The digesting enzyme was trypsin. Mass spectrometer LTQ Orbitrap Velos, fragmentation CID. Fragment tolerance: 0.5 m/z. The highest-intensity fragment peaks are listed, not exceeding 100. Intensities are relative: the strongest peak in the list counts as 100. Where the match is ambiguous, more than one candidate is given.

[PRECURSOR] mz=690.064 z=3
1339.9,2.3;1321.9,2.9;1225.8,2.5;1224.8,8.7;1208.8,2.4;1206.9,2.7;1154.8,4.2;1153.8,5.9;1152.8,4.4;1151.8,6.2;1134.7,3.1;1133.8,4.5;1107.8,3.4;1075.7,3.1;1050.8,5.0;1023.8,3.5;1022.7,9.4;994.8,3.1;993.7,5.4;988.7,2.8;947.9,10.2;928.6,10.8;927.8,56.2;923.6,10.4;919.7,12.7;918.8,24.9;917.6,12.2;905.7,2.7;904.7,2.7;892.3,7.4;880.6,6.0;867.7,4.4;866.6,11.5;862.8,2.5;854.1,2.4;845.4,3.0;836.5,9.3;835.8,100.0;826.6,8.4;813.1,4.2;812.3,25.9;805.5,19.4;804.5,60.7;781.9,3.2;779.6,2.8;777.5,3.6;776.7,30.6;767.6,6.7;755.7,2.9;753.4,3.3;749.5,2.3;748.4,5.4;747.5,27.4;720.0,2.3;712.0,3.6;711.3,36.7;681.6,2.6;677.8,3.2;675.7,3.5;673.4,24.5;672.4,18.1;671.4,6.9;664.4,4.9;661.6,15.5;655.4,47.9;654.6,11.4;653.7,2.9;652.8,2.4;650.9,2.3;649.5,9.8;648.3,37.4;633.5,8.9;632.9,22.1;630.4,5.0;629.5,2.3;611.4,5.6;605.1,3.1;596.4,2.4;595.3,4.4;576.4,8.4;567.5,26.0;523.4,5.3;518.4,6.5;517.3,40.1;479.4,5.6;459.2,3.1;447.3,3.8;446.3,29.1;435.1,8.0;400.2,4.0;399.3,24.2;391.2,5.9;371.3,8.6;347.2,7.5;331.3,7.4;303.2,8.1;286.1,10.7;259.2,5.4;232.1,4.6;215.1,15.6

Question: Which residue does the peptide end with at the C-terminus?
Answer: Arginine, symbol R.

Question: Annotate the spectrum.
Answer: 232.1 is y2+ +GR, 331.3 is y3+ +V, 446.3 is y4+ +D, 517.3 is y5+ +A, 648.3 is y6+ +M, 747.5 is y7+ +V, 804.5 is y8+ +G, 917.6 is y9+ +I, 988.7 is y10+ +A, 1075.7 is y11+ +S, 835.8 is y17++, 927.8 is y19++ +AI, 215.1 is b2+ +TI, 286.1 is b3+ +A, 399.3 is b4+ +I, 880.6 is b9+, 993.7 is b10+ +I, 1151.8 is b12+ +SA, 576.4 is b12++, 632.9 is b13++ +I, 1321.9 is b14+ +G, 661.6 is b14++, 711.3 is b15++ +V, 776.7 is b16++ +M, 812.3 is b17++ +A, 947.9 is b20++ +DVG, 630.4 is y6-H2O+, 826.6 is y17-H2O++, 567.5 is b12-H2O++, 371.3 is a4+, 918.8 is y19-H2O++ or b19++, 400.2 is b4+ 13C, 447.3 is y4+ 13C, 518.4 is y5+ 13C, 649.5 is y6+ 13C, 748.4 is y7+ 13C, 805.5 is y8+ 13C, 994.8 is b10+ 13C, 1152.8 is b12+ 13C

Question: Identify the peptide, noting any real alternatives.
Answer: TIAIPGTLLISAIGVMADVGR
Certainty: firm, 99%
Close rivals: none close